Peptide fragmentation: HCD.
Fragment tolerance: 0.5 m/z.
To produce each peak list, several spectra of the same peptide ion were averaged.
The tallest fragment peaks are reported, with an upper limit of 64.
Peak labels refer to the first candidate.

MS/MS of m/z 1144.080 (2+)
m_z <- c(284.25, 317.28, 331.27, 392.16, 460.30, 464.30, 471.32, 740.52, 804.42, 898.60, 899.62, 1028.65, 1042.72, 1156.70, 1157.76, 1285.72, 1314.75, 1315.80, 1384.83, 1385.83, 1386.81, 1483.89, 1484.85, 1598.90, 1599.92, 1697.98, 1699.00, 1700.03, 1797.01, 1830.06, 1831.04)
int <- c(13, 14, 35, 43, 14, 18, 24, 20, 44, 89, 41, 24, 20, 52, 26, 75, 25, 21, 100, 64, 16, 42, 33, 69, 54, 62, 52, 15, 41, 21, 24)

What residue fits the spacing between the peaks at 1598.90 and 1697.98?
Subtraction gives 99.08, which matches the residue mass of valine (V) (99.07).

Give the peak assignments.
1384.83 y12 | 898.60 y8 | 1285.72 y11 | 1598.90 y14 | 1385.83 y12 isotope | 1697.98 y15 | 1599.92 y14 isotope | 1699.00 y15 isotope | 1156.70 y10 | 804.42 b7 | 392.16 b3 | 1483.89 y13 | 899.62 y8 isotope | 1797.01 y16 | 331.27 y3 | 1484.85 y13 isotope | 1157.76 y10 isotope | 460.30 y4

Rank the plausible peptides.
YPMVVVDVVEEEPVEIEGVR
Confidence in the match: 99%

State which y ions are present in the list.
y3, y4, y8, y10, y11, y12, y13, y14, y15 and y16.